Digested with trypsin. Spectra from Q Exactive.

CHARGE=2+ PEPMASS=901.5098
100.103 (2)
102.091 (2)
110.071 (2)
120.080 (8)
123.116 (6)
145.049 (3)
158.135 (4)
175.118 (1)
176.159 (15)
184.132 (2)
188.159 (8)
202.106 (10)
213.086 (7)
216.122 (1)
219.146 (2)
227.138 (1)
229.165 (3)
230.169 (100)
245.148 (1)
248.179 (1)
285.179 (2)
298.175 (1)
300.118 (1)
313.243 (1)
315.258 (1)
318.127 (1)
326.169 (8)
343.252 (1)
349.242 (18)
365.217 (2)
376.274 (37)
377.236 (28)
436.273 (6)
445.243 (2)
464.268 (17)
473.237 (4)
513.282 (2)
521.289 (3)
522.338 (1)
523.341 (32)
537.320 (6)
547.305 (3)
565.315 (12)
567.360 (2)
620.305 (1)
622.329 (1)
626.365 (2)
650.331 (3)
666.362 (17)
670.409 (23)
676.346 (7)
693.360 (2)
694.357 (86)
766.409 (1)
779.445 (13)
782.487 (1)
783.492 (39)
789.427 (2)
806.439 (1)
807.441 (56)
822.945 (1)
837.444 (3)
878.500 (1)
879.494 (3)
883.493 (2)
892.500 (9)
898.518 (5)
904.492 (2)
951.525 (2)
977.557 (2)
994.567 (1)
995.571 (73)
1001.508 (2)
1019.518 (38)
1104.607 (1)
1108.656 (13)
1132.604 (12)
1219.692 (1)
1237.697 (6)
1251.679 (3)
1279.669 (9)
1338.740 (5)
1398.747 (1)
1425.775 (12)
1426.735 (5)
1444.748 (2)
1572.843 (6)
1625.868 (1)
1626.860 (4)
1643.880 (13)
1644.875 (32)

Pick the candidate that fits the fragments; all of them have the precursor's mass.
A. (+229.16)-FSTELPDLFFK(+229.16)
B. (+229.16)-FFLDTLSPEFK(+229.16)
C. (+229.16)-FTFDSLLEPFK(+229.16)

Option A, (+229.16)-FSTELPDLFFK(+229.16). b and y ion matches: 20 for A, 6 for B and 6 for C.

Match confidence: very high
Fragment assignments:
120.080 Imm-F
213.086 PD internal
230.169 whole tag
300.118 STE-H2O internal
318.127 STE internal
326.169 LPD internal
349.242 a1
376.274 y1
377.236 b1
436.273 a2
464.268 b2
473.237 PDLF internal
523.341 y2
537.320 a3
547.305 b3-H2O
565.315 b3
620.305 PDLFF internal
666.362 a4
670.409 y3
676.346 b4-H2O
694.357 b4
779.445 a5
783.492 y4
789.427 b5-H2O
807.441 b5
892.500 prec-H2O^2
898.518 y5
904.492 b6
977.557 y6-H2O
995.571 y6
1001.508 b7-H2O
1019.518 b7
1104.607 a8
1108.656 y7
1132.604 b8
1219.692 y8-H2O
1237.697 y8
1251.679 a9
1279.669 b9
1338.740 y9
1398.747 a10
1425.775 y10
1426.735 b10